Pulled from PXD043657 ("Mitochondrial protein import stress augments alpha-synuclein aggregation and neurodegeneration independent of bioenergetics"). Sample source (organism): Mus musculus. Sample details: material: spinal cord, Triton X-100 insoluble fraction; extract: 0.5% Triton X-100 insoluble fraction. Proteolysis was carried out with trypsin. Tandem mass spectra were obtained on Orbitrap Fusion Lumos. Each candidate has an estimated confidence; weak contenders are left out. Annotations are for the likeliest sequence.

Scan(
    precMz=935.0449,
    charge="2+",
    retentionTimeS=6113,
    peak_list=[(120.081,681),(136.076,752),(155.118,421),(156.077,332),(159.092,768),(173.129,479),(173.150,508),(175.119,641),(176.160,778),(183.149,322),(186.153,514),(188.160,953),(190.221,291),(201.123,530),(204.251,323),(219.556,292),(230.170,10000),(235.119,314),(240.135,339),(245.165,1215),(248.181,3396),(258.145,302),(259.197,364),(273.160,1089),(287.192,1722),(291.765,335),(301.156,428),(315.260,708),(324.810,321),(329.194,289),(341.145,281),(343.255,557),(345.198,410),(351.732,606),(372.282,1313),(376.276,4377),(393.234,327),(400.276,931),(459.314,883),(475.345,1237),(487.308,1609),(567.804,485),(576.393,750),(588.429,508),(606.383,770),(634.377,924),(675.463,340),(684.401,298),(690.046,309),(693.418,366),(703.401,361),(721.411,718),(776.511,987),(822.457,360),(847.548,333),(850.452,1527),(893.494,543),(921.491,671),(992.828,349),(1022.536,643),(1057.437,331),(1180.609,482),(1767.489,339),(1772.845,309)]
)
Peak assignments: y1 at 376.276 | y2 at 475.345 | y3 at 588.429 | y5 at 776.511 | y6 at 847.548 | b1 at 287.192 | b2 at 400.276 | b3 at 487.308 | b4 at 634.377 | b5 at 721.411 | b6 at 850.452 | b7 at 921.491 | b8 at 1022.536 | b10 at 1180.609 | b5-H2O at 703.401 | a1 at 259.197 | a2 at 372.282 | a3 at 459.314 | a4 at 606.383 | a5 at 693.418 | a6 at 822.457 | a7 at 893.494 | Imm-F at 120.081 | whole tag at 230.170
Potential peptides: {"[+229.1629]-GLSFSEATASTLVK[+229.1629]": 0.99}
Mods: a TMT 6/10/11-plex tag on the N-terminus and a TMT 6/10/11-plex tag on K14; Intensity explained: 59%; From protein: Gamma-adducin (Add3, Q9QYB5); Observed mass: 1868.075 Da; Order not shown by the fragments: none